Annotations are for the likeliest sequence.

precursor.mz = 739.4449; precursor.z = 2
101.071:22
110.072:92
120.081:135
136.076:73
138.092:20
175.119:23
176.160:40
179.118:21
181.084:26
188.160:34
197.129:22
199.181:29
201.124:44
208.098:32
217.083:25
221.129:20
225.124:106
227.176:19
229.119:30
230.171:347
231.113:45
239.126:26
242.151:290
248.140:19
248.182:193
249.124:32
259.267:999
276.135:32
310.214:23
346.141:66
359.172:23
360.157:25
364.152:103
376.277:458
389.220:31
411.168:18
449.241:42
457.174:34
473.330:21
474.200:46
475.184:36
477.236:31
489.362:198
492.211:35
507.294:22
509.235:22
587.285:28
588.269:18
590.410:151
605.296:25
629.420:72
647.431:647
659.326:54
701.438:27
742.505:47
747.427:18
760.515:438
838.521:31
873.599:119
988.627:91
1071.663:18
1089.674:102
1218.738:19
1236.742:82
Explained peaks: 376.277 y1, 489.362 y2, 590.410 y3, 647.431 y4, 760.515 y5, 873.599 y6, 988.627 y7, 1089.674 y8, 1236.742 y9, 242.151 b2, 389.220 b3, 605.296 b5, 629.420 y4-18, 742.505 y5-18, 1071.663 y8-18, 1218.738 y9-18, 225.124 b2-17, 587.285 b5-18, 588.269 b5-17, 199.181 int. IL-28, 201.124 int. DI-28, 217.083 int. TD, 221.129 int. FT-28, 227.176 int. IL, 229.119 int. DI, 231.113 int. FT-18, 248.140 int. QF-28, 249.124 int. FT, 276.135 int. QF, 346.141 int. FTD-18, 364.152 int. FTD, 477.236 int. FTDI, 492.211 int. QFTD, 101.071 immonium Q, 120.081 immonium F, 230.171 intact tag
Proposed peptide: LQFTDILGTIK(tmt) [firm, 99%]
Chemical formula: C66[13C]4H117N14[15N]O19
Monoisotopic mass: 1476.8755 Da
Error: -0.2 ppm
Backbone bonds with an ion: 9 of 10
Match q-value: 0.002
Protein match: Glutamine synthetase (glnA, P12425)
Position in protein: 23-33
Measured neutral mass: 1476.875 Da
Residues whose order the peaks leave open: L1-Q2

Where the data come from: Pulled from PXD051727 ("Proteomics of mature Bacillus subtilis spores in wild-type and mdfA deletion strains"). Taxonomy: Bacillus subtilis PY79. Enzymatic digestion was performed using trypsin. MS instrument: Orbitrap Fusion.